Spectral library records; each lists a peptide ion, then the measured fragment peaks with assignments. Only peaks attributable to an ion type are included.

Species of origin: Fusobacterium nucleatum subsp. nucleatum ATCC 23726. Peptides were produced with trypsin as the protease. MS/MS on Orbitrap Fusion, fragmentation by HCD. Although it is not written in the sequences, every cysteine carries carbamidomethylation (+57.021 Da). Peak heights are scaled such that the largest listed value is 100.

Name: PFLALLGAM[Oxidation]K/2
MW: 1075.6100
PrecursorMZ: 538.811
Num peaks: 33
120.081 31 imm F
129.102 20 y1-H2O
130.086 8 y1-NH3
147.113 12 y1
157.134 4 internal-LA-CO
185.129 7 internal-LA
199.181 5 internal-LL-CO
217.134 100 a2
227.176 4 internal-LL
230.150 9 y2-CH4SO
233.165 7 internal-FL-CO
242.150 4 internal-LGA
245.129 62 b2
261.160 6 internal-FL
294.149 17 y2
298.213 9 internal-LAL
301.188 6 y3-CH4SO
332.197 7 internal-FLA
358.211 43 b3
365.186 5 y3
401.255 4 a4
422.207 23 y4
429.250 12 b4
471.293 21 y5-CH4SO
535.291 15 y5
584.377 16 y6-CH4SO
648.375 11 y6
655.414 26 b6
719.412 15 y7
768.499 31 y8-CH4SO
832.497 12 y8
915.567 15 y9-CH4SO
979.564 7 y9
Conf.: 0.99

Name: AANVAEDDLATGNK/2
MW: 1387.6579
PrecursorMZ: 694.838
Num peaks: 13
129.102 77 y1-H2O
130.086 24 y1-NH3
143.082 40 b2
147.113 48 y1
244.130 19 y2-NH3
257.125 100 b3
318.178 27 y3
419.226 61 y4
490.263 41 y5
603.349 20 y6
833.403 23 y8
962.446 44 y9
1033.483 88 y10
Conf.: 0.99